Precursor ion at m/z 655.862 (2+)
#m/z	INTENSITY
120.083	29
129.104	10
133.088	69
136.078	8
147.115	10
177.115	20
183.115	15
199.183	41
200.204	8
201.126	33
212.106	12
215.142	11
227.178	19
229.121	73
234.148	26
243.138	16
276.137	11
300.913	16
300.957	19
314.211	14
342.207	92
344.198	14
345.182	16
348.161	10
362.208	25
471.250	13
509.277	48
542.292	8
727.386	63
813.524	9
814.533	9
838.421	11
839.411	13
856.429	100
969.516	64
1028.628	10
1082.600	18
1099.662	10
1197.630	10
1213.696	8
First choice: LDIIEAFFQSK
Confidence: 99%
Elemental formula: C62H95N13O18 | Matched intensity: 78% | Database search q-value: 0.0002 | Taxon: Leuconostoc gelidum | Precursor neutral mass: 1309.709 Da | Stretches of unproven order: A6-F7
Interpreted peaks: immonium F = 120.083; y1-H2O = 129.104; y1 = 147.115; internal II-CO = 199.183; a2 = 201.126; internal IE-CO = 215.142; internal II = 227.178; b2 = 229.121; y2 = 234.148; internal IE = 243.138; internal FQ = 276.137; a3 = 314.211; b3 = 342.207; y3-H2O = 344.198; y3-NH3 = 345.182; internal EAF = 348.161; y3 = 362.208; internal DIIE = 471.250; y4 = 509.277; y6 = 727.386; y7-H2O = 838.421; y7-NH3 = 839.411; y7 = 856.429; y8 = 969.516; y9 = 1082.600; y10 = 1197.630

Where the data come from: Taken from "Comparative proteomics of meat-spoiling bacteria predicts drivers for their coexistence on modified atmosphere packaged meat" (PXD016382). The protease here was trypsin. Setup: Q Exactive HF-X, HCD.